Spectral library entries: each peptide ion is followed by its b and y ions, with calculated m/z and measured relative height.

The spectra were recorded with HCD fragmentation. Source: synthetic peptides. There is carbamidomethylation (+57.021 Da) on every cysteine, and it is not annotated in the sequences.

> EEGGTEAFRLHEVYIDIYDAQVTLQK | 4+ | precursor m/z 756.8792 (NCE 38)
147.113   66 [y_1]
259.092   28 [b_2]
275.171   47 [y_2]
388.255   41 [y_3]
489.303   76 [y_4]
588.372   54 [y_5]
614.291   37 [b_11++]
678.813   100 [b_12++]
683.361   15 [y_17+++]
716.430   24 [y_6]
728.347   67 [b_13++]
787.467   25 [y_7]
809.878   32 [b_14++]
902.494   42 [y_8]
923.934   49 [b_16++]
977.432   13 [b_9]
1065.557   25 [y_9]
1090.516   13 [b_10]
1227.575   20 [b_11]
1356.618   12 [b_12]

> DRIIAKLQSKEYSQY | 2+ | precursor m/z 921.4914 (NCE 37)
182.081   18 [y_1]
272.135   65 [b_2]
310.140   25 [y_2]
385.219   24 [b_3]
397.172   10 [y_3]
405.763   11 [b_7++]
498.303   61 [b_4]
569.341   88 [b_5]
577.356   40 [b_10++]
641.878   32 [b_11++]
697.436   100 [b_6]
723.409   40 [b_12++]
766.925   24 [b_13++]
810.520   47 [b_7]
817.373   10 [y_6]
830.954   14 [b_14++]
938.578   76 [b_8]
1025.610   27 [b_9]
1153.705   38 [b_10]
1282.748   19 [b_11]

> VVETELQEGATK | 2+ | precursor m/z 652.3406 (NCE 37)
147.113   15 [y_1]
199.144   100 [b_2]
248.160   27 [y_2]
319.198   13 [y_3]
328.187   11 [b_3]
376.219   72 [y_4]
429.234   3 [b_4]
505.262   60 [y_5]
633.320   36 [y_6]
746.404   49 [y_7]
875.447   27 [y_8]
976.495   43 [y_9]
1105.537   53 [y_10]
1204.606   6 [y_11]

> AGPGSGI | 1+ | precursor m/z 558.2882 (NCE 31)
132.102   2 [y_1]
189.123   2 [y_2]
226.119   3 [b_3]
276.155   7 [y_3]
283.140   12 [b_4]
333.177   3 [y_4]
370.172   16 [b_5]
427.194   8 [b_6]
430.230   100 [y_5]
487.251   13 [y_6]

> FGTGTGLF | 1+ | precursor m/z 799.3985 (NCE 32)
166.086   90 [y_1]
205.097   86 [b_2]
279.170   90 [y_2]
306.145   81 [b_3]
336.192   24 [y_3]
363.166   76 [b_4]
437.239   62 [y_4]
464.214   38 [b_5]
494.261   33 [y_5]
521.235   57 [b_6]
595.309   33 [y_6]
634.320   100 [b_7]
652.330   29 [y_7]

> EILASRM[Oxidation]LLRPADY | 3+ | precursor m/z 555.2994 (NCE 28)
182.081   18 [y_1]
243.134   17 [b_2]
297.108   5 [y_2]
356.218   1 [b_3]
427.255   1 [b_4]
465.198   4 [y_4]
575.805   5 [y_9++]
619.322   53 [y_10++]
654.840   99 [y_11++]
711.382   100 [y_12++]
734.383   6 [y_6]
741.909   3 [b_13++]
767.924   2 [y_13++]
847.467   2 [y_7]

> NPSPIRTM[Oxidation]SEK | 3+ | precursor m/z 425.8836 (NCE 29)
147.113   18 [y_1]
212.103   11 [b_2]
276.155   1 [y_2]
299.135   2 [b_3]
363.187   9 [y_3]
384.189   100 [y_6++]
440.731   17 [y_7++]
489.258   75 [y_8++]
510.223   3 [y_4]
532.774   40 [y_9++]
581.300   15 [y_10++]
611.271   6 [y_5]
977.508   3 [y_8]